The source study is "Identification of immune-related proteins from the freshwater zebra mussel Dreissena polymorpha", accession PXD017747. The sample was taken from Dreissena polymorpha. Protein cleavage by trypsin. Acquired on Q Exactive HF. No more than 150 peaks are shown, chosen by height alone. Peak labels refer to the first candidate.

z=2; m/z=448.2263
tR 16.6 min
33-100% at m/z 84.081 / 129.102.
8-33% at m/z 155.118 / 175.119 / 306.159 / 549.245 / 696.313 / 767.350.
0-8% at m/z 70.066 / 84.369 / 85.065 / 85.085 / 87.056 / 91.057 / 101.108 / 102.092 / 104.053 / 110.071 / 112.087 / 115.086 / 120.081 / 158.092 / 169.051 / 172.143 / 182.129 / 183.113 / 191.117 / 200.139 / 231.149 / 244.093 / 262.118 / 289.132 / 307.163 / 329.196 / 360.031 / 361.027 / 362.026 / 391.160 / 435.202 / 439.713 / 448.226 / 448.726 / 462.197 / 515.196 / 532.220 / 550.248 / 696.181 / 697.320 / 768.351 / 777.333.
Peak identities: 84.081 imm. K-NH3, 767.350 y6+, 696.313 y5+, 306.159 y2+, 175.119 y1+, 549.245 y4+, 768.351 y6+ isotope, 120.081 imm. F, 697.320 y5+ isotope, 101.108 a1+, 183.113 b2-NH3+, 448.226 prec++, 289.132 y2-NH3+, 244.093 NE internal, 435.202 y3+, 158.092 y1-NH3+, 85.085 imm. K-NH3 isotope, 182.129 b2-H2O+, 532.220 y4-NH3+, 439.713 prec-NH3++, 391.160 FNE internal, 462.197 AFNE internal, 200.139 b2+, 448.726 prec++ isotope, 262.118 FN internal, 104.053 imm. M, 112.087 imm. R-NH3, 550.248 y4+ isotope, 329.196 b3-H2O+, 307.163 y2+ isotope, 172.143 a2+, 87.056 imm. N
What it could be:
1. KAFNEMR (0.99)
Modified residues: none
Formula: C38H62N12O11S
Theoretical neutral mass: 894.4382 Da
Share of listed intensity explained: 77%
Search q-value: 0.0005